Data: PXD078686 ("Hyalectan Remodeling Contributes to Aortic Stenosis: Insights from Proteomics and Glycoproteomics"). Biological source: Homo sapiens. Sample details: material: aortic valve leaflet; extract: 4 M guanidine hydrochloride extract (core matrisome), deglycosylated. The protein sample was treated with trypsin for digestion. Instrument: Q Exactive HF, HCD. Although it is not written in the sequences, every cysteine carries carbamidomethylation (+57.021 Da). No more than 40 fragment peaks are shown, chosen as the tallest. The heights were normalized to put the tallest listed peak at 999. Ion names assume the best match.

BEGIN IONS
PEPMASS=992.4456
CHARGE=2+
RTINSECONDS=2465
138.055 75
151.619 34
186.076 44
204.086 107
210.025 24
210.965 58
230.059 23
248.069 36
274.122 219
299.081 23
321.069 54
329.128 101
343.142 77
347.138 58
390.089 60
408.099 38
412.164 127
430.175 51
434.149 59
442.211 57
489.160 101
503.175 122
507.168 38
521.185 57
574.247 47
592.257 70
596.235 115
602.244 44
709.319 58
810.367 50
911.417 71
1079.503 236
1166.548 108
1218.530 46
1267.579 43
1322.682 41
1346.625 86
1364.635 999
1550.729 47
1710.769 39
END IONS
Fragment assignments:
* 596.235 = y5
* 709.319 = y6
* 810.367 = y7
* 911.417 = y8
* 1079.503 = y10
* 1267.579 = y12
* 1364.635 = y13
* 1550.729 = y15
* 1710.769 = y16
* 274.122 = b2
* 434.149 = b3
* 521.185 = b4
* 1346.625 = y13-H2O
* 503.175 = b4-H2O
* 602.244 = b5-H2O
* 230.059 = int. CS-H2O
* 248.069 = int. CS
* 321.069 = int. CC
* 329.128 = int. CSV-H2O
* 347.138 = int. CSV
* 390.089 = int. CCS-H2O
* 408.099 = int. CCS
* 507.168 = int. CCSV
Peptide call: LCCSVPTSPATTICSSDK - near certain, 99%
Formula: C79H134N22O31S3
Monoisotopic mass: 1982.8747 Da
Precursor error: +1.0 ppm
Explained intensity: 71%
Neutral mass: 1982.877 Da
Order not shown by the fragments: L1-C2, T7-S8, P9-A10, C14-K18